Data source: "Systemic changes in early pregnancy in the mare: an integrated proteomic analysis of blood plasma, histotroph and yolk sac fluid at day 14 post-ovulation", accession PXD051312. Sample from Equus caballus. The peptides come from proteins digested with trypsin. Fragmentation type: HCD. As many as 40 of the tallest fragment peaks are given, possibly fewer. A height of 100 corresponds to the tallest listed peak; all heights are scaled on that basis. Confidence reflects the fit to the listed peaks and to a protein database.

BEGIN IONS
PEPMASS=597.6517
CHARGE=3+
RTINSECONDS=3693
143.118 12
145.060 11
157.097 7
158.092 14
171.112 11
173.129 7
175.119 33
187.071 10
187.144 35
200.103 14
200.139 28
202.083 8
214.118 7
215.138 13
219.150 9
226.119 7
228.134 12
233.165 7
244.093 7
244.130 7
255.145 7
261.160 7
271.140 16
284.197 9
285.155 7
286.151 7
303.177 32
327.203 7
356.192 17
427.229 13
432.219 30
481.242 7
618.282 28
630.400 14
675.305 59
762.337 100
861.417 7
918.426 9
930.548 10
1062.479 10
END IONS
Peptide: AKGILFVGSGVSGGEEGAR, probability 99%
Modified residues: none
Chemical formula: C77H127N23O26
Theoretical neutral mass: 1789.9323 Da
Error: +0.6 ppm
Bond coverage: 11 of 18
Source protein: 6-phosphogluconate dehydrogenase, decarboxylating (PGD, A0A9L0TPP8)
Residues: 175-193
Protein's organism: Equus caballus
Measured neutral mass: 1789.933 Da
Stretches of unproven order: A1-K2, G3-F6, G8-S9, G14-E15, G17-A18
Matched peaks:
internal GI-CO	143.118
internal GS	145.060
internal VG	157.097
y1-NH3	158.092
internal GI	171.112
y1	175.119
internal GE	187.071
b2	200.139
internal GSG	202.083
internal VGS-H2O	226.119
b5-H2O++	233.165
internal GGE	244.093
internal VGS	244.130
internal LF	261.160
internal GIL	284.197
y3-NH3	286.151
y3	303.177
y4	432.219
y6	618.282
b6	630.400
y7	675.305
y8	762.337
y10	918.426
b10	930.548
y12	1062.479